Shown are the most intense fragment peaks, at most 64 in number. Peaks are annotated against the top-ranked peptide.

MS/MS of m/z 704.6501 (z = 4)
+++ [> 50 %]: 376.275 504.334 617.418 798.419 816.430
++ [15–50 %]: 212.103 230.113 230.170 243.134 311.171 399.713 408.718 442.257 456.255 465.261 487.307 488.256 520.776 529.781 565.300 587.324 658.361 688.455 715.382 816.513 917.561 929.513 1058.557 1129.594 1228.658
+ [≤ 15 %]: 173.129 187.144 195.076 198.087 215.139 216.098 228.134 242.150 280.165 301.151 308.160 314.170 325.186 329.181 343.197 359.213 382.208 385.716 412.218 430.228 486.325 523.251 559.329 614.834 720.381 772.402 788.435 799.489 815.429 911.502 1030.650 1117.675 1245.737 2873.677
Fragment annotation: 376.275: y1, 504.334: y2, 617.418: y3, 688.455: y4, 816.513: y5, 917.561: y6, 1030.650: y7, 1117.675: y8, 1245.737: y9, 359.213: b1, 488.256: b2, 587.324: b3, 658.361: b4, 715.382: b5, 816.430: b6, 929.513: b7, 1058.557: b8, 1129.594: b9, 1228.658: b10, 486.325: y2-H2O, 487.307: y2-NH3, 799.489: y5-NH3, 798.419: b6-H2O, 911.502: b7-H2O, 559.329: a3, 788.435: a6, 187.144: int. TL-CO, 198.087: int. QS-H2O, 212.103: int. QT-H2O, 215.139: int. TL, 216.098: int. QS, 228.134: int. VQ, 230.113: int. QT, 242.150: int. IQ, 243.134: int. LE, 301.151: int. TQA, 311.171: int. VQT-H2O, 314.170: int. LEA, 325.186: int. QTI-H2O, 329.181: int. VQT, 343.197: int. QTI, 430.228: int. TIQS, 230.170: cleaved tag
Interpretation: (tmt)-EEVAGTLEAVQTIQSITQALQK(tmt)
Estimated confidence: 99%
Mass error: -1.1 ppm
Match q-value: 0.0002
Organism: Homo sapiens

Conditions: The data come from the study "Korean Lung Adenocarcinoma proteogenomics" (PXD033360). The sample comes from Homo sapiens. Experimental condition: material: lung tissue; clinical group: never-smoker lung adenocarcinoma without EGFR or ALK alteration; extract: tryptic peptides, high-pH reversed-phase fraction, global proteome; fraction: 10. Cleavage enzyme: trypsin. The measurements used Q Exactive as the mass spectrometer and HCD for fragmentation.